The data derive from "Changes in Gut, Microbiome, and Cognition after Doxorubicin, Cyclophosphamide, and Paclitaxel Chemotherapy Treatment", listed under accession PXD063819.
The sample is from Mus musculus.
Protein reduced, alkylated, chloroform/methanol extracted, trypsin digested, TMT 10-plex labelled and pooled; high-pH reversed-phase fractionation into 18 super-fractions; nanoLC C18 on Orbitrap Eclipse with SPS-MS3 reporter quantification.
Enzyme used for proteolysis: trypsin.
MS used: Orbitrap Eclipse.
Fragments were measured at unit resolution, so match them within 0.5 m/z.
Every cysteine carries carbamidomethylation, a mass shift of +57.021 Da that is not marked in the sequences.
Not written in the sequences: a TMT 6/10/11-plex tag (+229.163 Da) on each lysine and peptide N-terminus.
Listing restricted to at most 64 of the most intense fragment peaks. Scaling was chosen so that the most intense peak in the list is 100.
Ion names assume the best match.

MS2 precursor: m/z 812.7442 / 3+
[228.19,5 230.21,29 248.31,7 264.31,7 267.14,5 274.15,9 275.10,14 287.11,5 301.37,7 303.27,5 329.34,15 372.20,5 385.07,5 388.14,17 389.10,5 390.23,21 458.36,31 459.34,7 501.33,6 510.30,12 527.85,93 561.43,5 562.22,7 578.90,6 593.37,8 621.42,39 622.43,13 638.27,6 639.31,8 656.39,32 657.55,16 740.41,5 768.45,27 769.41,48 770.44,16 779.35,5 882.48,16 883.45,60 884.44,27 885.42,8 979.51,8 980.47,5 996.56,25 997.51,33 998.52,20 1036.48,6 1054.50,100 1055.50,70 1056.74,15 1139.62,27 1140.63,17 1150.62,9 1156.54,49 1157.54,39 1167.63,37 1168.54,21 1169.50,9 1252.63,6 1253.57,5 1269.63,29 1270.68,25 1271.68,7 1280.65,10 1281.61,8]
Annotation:
y2	303.27
y3	390.23
y4^2+	264.31
y5	656.39
y6	769.41
y7	882.48
y8	996.56
y9	1156.54
y9^2+	578.90
y10	1269.63
b1	329.34
b2	458.36
b3	621.42
b4	768.45
b5	883.45
b6	997.51
b7^2+	527.85
b8	1167.63
b9	1280.65
y3-18	372.20
y4-17	510.30
y5-18	638.27
y5-17	639.31
y10-17	1252.63
b7-18	1036.48
b8-17	1150.62
a1	301.37
a3	593.37
a4	740.41
b7 or y17^2+	1054.50
a8 or y9-17	1139.62
b2 13C	459.34
b3 13C	622.43
y5 13C	657.55
y6 13C	770.44
b5 13C	884.44
b6 13C	998.52
y9 13C	1157.54
b8 13C	1168.54
y10-17 13C	1253.57
y10 13C	1270.68
b9 13C	1281.61
Likeliest peptide: VEYFDNGIICNLIEHSQR (prob. 0.99)
Chemical formula: C104[13C]4H167N28[15N]O33S
Calculated monoisotopic mass: 2435.2106 Da
Precursor error: +0.1 ppm
Explained intensity: 79%
Bonds covered: 16 of 17
From protein: Unconventional myosin-Ia (Myo1a, O88329)
Residues: 430-447
Taxon: Mus musculus
Observed mass: 2435.211 Da
Order taken from the database: Q17-R18